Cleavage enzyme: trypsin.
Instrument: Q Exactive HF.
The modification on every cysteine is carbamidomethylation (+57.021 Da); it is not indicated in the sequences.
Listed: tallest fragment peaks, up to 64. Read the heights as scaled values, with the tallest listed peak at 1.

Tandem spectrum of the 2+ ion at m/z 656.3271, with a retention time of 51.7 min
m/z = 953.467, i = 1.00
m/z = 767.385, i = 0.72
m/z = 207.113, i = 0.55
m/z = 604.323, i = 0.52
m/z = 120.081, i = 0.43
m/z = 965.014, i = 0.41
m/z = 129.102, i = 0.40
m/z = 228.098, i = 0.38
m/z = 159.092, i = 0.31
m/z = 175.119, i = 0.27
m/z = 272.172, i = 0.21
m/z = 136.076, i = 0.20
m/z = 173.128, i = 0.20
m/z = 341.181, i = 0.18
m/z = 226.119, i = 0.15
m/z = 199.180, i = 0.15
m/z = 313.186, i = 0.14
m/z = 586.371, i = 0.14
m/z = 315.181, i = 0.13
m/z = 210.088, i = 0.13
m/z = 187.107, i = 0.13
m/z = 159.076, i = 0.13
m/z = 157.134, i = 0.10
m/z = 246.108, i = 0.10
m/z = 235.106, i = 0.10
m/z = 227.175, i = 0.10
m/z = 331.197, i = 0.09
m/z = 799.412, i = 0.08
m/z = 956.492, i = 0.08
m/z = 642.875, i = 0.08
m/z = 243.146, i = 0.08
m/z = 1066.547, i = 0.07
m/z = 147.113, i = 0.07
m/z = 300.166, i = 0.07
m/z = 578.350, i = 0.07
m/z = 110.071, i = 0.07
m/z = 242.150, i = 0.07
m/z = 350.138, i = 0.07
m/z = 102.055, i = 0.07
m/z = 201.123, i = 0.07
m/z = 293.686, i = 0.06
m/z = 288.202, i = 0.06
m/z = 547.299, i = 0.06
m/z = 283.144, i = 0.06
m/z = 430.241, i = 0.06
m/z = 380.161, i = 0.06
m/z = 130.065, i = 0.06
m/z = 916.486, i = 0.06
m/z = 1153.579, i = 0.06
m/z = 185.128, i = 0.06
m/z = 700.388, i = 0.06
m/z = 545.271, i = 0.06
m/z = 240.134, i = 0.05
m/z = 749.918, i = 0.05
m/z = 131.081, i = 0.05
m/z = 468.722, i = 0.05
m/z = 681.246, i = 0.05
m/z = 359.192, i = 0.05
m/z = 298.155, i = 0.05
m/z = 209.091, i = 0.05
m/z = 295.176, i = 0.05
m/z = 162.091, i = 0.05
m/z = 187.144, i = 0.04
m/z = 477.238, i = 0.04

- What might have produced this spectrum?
  SASIWYGCVLR
Estimated probability: 99%

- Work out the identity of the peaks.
  131.081: a2; 136.076: imm. Y; 159.076: b2; 159.092: imm. W; 173.128: internal SI-CO; 175.119: y1; 201.123: internal SI; 228.098: b3-H2O; 246.108: b3; 288.202: y2; 331.197: a4; 341.181: b4-H2O; 359.192: b4; 468.722: y7-NH3(2+); 477.238: y7(2+); 545.271: b5; 547.299: y4; 604.323: y5; 767.385: y6; 953.467: y7; 1066.547: y8; 1153.579: y9

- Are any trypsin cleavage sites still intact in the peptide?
  Zero.